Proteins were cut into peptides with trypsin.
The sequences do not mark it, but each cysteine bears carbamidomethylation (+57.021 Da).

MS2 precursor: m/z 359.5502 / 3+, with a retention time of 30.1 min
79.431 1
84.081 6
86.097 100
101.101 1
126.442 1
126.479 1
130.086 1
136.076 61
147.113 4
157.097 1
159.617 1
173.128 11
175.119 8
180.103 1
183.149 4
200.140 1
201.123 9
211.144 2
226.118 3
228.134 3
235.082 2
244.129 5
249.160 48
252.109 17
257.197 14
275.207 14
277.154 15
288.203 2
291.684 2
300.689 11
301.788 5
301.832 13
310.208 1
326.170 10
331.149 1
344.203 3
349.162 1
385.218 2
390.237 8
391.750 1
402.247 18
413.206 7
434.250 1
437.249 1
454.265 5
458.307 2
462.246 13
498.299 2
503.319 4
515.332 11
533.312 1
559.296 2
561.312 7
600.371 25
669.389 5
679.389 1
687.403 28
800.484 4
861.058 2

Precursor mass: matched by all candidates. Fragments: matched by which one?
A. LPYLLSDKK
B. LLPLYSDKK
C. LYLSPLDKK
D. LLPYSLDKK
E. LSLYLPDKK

(C)
Matched ions (b and y): 6 for A, 5 for B, 10 for C, 5 for D and 7 for E.

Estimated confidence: 0.99
What each peak is: 147.113 y1 +K; 275.207 y2 +K; 503.319 y4 +LD; 600.371 y5 +P; 300.689 y5^2; 344.203 y6^2 +S; 800.484 y7 +L; 277.154 b2 +LY; 390.237 b3 +L; 687.403 b6 +SPL; 130.086 y1-NH3; 257.197 y2-H2O; 291.684 y5-H2O^2; 669.389 b6-H2O; 249.160 a2; 173.128 int. LS-CO; 183.149 int. PL-CO; 201.123 int. LS; 211.144 int. PL; 244.129 int. DK; 326.170 int. PLD; 454.265 int. PLDK; 84.081 K-NH3 immonium; 86.097 L/I immonium; 136.076 Y immonium
Apparently also in the isolation window: NHPLVLNIR, 3+, precursor 359.22. Ions: 175.119 y1; 252.109 b2; 288.203 y2; 349.162 b3; 402.247 y3; 462.246 b4; 515.332 y4; 561.312 b5